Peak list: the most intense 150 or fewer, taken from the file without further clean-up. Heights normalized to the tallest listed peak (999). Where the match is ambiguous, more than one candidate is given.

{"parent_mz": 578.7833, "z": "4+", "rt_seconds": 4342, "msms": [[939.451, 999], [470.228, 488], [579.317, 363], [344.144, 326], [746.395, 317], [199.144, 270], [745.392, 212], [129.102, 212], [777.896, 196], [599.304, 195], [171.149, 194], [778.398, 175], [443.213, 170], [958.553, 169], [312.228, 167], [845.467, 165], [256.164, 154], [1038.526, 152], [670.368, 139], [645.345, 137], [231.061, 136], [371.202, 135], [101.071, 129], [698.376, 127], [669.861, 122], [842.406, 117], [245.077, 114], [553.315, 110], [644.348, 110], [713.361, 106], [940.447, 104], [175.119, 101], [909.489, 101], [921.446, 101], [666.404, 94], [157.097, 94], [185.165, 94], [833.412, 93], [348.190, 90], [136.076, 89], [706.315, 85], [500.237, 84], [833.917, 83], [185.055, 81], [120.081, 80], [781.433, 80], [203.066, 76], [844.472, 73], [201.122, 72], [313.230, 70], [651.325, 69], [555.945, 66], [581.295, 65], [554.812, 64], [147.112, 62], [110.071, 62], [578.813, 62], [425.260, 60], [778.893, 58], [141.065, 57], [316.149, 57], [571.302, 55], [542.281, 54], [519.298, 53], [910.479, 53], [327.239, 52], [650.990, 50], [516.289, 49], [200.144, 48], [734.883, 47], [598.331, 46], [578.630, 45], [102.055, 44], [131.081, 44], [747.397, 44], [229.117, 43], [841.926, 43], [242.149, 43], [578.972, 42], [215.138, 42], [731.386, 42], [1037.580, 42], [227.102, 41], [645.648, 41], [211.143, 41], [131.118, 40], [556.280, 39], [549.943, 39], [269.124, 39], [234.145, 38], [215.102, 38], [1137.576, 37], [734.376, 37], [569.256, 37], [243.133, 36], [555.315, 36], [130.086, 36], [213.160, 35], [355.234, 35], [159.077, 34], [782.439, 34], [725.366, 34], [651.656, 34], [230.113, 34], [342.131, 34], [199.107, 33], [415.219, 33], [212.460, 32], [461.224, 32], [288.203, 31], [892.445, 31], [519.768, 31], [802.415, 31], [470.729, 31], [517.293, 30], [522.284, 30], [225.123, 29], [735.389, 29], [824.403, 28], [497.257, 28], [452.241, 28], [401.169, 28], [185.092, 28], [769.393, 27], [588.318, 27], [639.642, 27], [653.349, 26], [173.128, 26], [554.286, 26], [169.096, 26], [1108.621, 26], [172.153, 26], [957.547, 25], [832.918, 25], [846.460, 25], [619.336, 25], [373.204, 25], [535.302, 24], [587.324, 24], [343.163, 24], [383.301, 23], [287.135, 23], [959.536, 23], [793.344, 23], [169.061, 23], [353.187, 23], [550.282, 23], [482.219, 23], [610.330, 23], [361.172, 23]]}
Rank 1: DDLQGTQSETEAKQDIQHLR (near certain)
Formula: C94H154N30O38; Error: +0.0 ppm; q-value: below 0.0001; Observed mass: 2311.104 Da; Order not fixed by the main ion series: Q4-G5
Matched peaks:
- 101.07: Imm-Q
- 102.06: Imm-E
- 110.07: Imm-H
- 175.12: y1
- 203.07: a2
- 231.06: b2
- 288.20: y2
- 316.15: a3
- 344.14: b3
- 425.26: y3
- 519.30: y8^2
- 553.32: y4
- 554.81: y9^2
- 555.32: y9^2+i
- 610.33: y10-H2O^2
- 619.34: y10^2
- 666.40: y5
- 669.86: y11^2
- 670.37: y11^2+i
- 725.37: y12-H2O^2
- 734.38: y12^2
- 734.88: y12^2+i
- 735.39: y12^2+2i
- 769.39: y13-NH3^2
- 777.90: y13^2
- 778.40: y13^2+i
- 778.89: y13^2+2i
- 781.43: y6
- 782.44: y6+i
- 832.92: y14-H2O^2
- 833.41: y14-NH3^2
- 833.92: y14-NH3^2+i
- 841.93: y14^2
- 892.45: y15^2
- 909.49: y7
- 1037.58: y8
- 1108.62: y9
Likely interfering peptide: VGVVDEVVPEDQVHSK/3 at m/z 579.30, with y1 147.11, b2 157.10, y2 234.15, b3 256.16, b4 355.23, y3 371.20, y5 598.33, b6 599.30, y6 713.36, y8 939.45, y9 1038.53

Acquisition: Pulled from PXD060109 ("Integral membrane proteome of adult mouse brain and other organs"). Organism of origin: Mus musculus. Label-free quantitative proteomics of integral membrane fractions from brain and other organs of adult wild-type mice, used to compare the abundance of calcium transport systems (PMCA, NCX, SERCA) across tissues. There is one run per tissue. Protein cleavage by trypsin.